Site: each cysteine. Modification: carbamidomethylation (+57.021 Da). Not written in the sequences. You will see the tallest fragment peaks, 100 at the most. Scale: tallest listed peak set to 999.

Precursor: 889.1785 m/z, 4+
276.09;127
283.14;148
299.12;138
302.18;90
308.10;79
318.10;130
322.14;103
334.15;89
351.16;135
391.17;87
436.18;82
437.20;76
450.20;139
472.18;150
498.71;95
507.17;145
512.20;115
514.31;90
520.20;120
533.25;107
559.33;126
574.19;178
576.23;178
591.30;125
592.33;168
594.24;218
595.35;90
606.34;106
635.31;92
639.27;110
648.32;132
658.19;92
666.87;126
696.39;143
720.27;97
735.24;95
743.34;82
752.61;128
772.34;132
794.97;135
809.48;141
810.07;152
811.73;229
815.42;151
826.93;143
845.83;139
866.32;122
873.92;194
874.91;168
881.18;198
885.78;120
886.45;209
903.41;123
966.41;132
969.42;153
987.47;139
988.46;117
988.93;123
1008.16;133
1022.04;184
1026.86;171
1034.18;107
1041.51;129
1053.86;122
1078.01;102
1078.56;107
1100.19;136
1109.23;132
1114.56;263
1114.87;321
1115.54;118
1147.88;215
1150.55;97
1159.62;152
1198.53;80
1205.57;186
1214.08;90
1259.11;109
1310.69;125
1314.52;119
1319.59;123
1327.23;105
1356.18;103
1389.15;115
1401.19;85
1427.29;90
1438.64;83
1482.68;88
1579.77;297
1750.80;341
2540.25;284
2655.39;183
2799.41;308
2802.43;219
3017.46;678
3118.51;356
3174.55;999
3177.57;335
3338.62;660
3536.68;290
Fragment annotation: y5 595.35 | y6 696.39 | y7 809.48 | y12++ 666.87 | y21++ 1214.08 | y22 2540.25 | y25+++ 987.47 | y26 3017.46 | y27 3118.51 | y29 3338.62 | b4 436.18 | y21-NH3++ 1205.57 | y28-NH3++ 1579.77 | b5-NH3 520.20 | b6-H2O 576.23
Proposed sequence: NTYGTGCFLLCNTGQKCVFSEHGLLTTLAYK - high, 90%
Calculated mass: 3552.6840 Da
Cleavages seen: 10 of 30
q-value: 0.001
Order not shown by the fragments: N1-T2, Y3-G4, C7-L9, C11-F19, S20-L24, T27-K31

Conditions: The sample was prepared from Mus musculus. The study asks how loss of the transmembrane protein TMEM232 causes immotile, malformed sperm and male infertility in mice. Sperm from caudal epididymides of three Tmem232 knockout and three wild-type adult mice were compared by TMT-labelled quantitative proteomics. Sample conditions: material: sperm from caudal epididymis; time: 8 weeks old; multiplexed genotypes: Tmem232 knockout and wild type. The sample was digested using trypsin. Spectra were acquired on timsTOF Pro. Fragment peaks have been charge-reduced to 1+ wherever their charge could be determined.